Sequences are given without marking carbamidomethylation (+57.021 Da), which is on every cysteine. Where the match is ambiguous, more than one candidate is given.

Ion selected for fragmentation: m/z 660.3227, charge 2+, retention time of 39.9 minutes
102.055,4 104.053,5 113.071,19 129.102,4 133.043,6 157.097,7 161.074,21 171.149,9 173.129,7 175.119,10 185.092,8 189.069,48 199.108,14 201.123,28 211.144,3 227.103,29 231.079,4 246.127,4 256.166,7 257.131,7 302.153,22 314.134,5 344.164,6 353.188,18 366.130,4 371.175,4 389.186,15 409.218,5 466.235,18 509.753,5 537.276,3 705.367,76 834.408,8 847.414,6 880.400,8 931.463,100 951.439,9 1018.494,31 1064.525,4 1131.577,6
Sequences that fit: {"GMLSPEPAQAYR": "99%"}
Modified residues: none; Monoisotopic mass: 1318.6340 Da; Error: -2.4 ppm; Share of listed intensity explained: 83%; Protein match: Peptidase, M3 (Thimet oligopeptidase) family (MXAN_5836, Q1D050); Location: 639-650; Protein's organism: Myxococcus xanthus; Neutral mass: 1318.631 Da
Ion assignments: {"imm(E)": 102.055, "imm(M)": 104.053, "SP-CO internal": 157.097, "a2": 161.074, "LS-CO internal": 173.129, "y1": 175.119, "SP internal": 185.092, "b2": 189.069, "PE-CO internal": 199.108, "LS internal": 201.123, "PE internal": 227.103, "b3": 302.153, "SPE internal": 314.134, "y6 2+": 353.188, "b4-H2O": 371.175, "b4": 389.186, "y3": 409.218, "y8 2+": 466.235, "y9 2+": 509.753, "y4": 537.276, "y6": 705.367, "y7": 834.408, "y8": 931.463, "y9": 1018.494, "y10": 1131.577}

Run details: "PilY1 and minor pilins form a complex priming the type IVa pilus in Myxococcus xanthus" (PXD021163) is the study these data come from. Taxonomy: Myxococcus xanthus DK 1622. Sample details: strain: DK1622 derivative. Cleavage enzyme: trypsin. The mass spectrometer used for acquisition was Q Exactive.